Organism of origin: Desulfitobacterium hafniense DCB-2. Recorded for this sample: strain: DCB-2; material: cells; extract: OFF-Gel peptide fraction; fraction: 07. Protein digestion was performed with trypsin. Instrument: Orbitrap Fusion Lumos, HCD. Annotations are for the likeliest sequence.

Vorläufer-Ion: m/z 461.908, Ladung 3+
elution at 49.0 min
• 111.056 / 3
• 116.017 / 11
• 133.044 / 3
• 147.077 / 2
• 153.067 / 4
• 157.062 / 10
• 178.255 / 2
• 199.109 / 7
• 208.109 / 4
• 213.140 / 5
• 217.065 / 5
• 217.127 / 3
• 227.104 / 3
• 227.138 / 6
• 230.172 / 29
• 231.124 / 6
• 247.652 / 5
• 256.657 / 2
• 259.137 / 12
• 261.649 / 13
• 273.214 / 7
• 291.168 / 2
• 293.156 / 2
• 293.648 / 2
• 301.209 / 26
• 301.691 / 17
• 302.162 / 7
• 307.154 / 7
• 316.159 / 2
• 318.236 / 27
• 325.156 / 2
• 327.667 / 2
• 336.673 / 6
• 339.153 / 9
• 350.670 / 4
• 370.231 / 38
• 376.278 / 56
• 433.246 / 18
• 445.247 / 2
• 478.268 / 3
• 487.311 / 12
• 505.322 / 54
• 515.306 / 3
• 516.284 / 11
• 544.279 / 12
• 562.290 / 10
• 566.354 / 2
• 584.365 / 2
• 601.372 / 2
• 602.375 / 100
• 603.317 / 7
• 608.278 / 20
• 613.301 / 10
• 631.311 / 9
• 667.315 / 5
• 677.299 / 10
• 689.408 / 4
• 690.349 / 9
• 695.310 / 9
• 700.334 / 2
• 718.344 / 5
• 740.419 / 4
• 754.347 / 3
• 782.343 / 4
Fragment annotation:
- y1, 376.278
- y2, 505.322
- y3, 602.375
- y3^2, 301.691
- y4, 689.408
- b1, 301.209
- b3, 608.278
- b4, 695.310
- b5, 782.343
- y2-18, 487.311
- y3-18, 584.365
- b3-64, 544.279
- b4-64, 631.311
- b4-18, 677.299
- b5-64, 718.344
- a1, 273.214
- a2, 433.246
- a4, 667.315
- a5, 754.347
- internal PE-28, 199.109
- internal PE, 227.104
- immonium C(cam), 133.044
- tag ion, 230.172
Top candidate: [TMT6plex]-AC[Carbamidomethyl]M[Oxidation]SSPEK[TMT6plex]
Match confidence: 99%
Competing matches: none in contention
Calculated mass: 1382.6940 Da
Explained intensity: 61%
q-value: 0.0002
Source protein: Radical SAM domain protein (Dhaf_4182, B8FTU8)
Protein positions: 294-301
Protein's organism: Desulfitobacterium hafniense
Measured neutral mass: 1382.702 Da